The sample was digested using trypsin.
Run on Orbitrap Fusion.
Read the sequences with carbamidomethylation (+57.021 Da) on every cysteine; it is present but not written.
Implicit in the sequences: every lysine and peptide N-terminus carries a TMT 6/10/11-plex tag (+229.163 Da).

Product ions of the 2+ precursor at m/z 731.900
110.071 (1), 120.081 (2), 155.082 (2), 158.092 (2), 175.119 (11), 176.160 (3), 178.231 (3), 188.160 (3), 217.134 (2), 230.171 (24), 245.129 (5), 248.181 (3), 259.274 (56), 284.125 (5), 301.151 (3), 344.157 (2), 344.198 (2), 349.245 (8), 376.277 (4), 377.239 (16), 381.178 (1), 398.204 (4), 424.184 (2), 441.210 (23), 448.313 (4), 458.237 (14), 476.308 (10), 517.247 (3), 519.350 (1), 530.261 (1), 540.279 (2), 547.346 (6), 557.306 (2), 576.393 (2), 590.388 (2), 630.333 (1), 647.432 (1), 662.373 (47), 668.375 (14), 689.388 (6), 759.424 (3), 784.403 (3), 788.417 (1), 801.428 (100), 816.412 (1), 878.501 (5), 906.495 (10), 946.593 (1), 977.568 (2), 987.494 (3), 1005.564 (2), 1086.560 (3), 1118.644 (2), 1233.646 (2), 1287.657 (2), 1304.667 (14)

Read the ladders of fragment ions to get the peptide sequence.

The precursor appears at m/z 731.900 with charge 2+; its neutral mass is 1461.785 Da.

y series (read from the C-terminus; start 19.018, water plus a proton):
y1 175.119: +156.101 = R
y 458.237: +283.118 = tentatively P + W, order unknown
y 557.306: +99.069 = V
y 801.428: +244.122 = tentatively F + P, or L/I + M, order unknown
y 987.494: +186.066 = tentatively W, or A + D, or E + G, order unknown
y 1086.560: +99.066 = V
Spacing between the final y ion and MH+: 376.23 = F with the terminal +229.16

Stepping through the b ions from the N-terminus, beginning from a proton (1.007):
b1 377.239: +376.232 = F with the terminal +229.16
b2 476.308: +99.069 = V
b3 547.346: +71.038 = A
b4 662.373: +115.027 = D
b5 759.424: +97.051 = P
b6 906.495: +147.071 = F
b7 1005.564: +99.069 = V

The steps fix FVADPFV[283.118]R, where a mass stands for residues that they leave open.

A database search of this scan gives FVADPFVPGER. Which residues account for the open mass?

Gap 283.118 -> PGE (283.117)
The whole peptide comes to 1461.782 Da, against 1461.785 measured.

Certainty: 99%
Ions assigned: 120.081: imm. F | 155.082: int PG | 158.092: y1-17 | 175.119: y1 | 217.134: int PF-28 | 230.171: cleaved tag | 245.129: int PF | 284.125: int ADP | 344.157: y3-17 | 344.198: int PFV | 349.245: a1 | 377.239: b1 | 441.210: y4-17 | 448.313: a2 | 458.237: y4 | 476.308: b2 | 519.350: a3 | 540.279: y5-17 | 547.346: b3 | 557.306: y5 | 662.373: b4 | 759.424: b5 | 784.403: y7-17 | 801.428: y7 | 878.501: a6 | 906.495: b6 | 977.568: a7 | 987.494: y9 | 1005.564: b7 | 1086.560: y10